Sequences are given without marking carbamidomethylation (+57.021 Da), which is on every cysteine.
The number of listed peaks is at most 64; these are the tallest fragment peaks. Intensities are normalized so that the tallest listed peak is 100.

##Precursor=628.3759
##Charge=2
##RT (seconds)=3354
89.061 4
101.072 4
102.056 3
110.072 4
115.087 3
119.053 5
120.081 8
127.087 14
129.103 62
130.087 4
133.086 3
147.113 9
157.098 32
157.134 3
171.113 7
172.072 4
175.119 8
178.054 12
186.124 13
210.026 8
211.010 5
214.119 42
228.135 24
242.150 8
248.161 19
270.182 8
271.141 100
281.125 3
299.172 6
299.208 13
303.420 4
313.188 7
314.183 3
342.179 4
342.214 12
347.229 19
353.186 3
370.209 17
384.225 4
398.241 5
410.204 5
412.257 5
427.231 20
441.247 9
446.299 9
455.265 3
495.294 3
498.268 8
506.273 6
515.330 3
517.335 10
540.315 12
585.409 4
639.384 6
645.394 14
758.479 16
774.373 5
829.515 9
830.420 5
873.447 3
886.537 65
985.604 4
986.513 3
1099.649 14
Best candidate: [Carbamyl]-LGGVGAIQAVVTK
Confidence in the match: 0.90
Mods: carbamylation on the N-terminus; Elemental formula: C55H98N16O17; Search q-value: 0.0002; Protein: Group 1 truncated hemoglobin (NITINOP_3147, A0A0S4KUQ2); Taxon: Candidatus Nitrospira; Measured neutral mass: 1254.737 Da; Residues whose order the peaks leave open: none
Fragment matches: Imm-Q at 101.072; a1+ at 129.103; y1-NH3+ at 130.087; y1+ at 147.113; b1+ at 157.098; AV internal at 171.113; a2+ at 186.124; b2+ at 214.119; VGA internal at 228.135; IQ internal at 242.150; y2+ at 248.161; AVV internal at 270.182; b3+ at 271.141; QAV internal at 299.172; AIQ internal at 313.188; a4+ at 342.214; y3+ at 347.229; b4+ at 370.209; AIQA internal at 384.225; QAVV internal at 398.241; IQAV internal at 412.257; b5+ at 427.231; y4+ at 446.299; b6+ at 498.268; y5+ at 517.335; y6+ at 645.394; y7+ at 758.479; y8+ at 829.515; y9+ at 886.537; y10+ at 985.604; y12+ at 1099.649

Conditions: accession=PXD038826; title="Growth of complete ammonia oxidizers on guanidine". The biological material was derived from Candidatus Nitrospira inopinata. Proteolysis: trypsin. These are HCD spectra acquired on Q Exactive HF.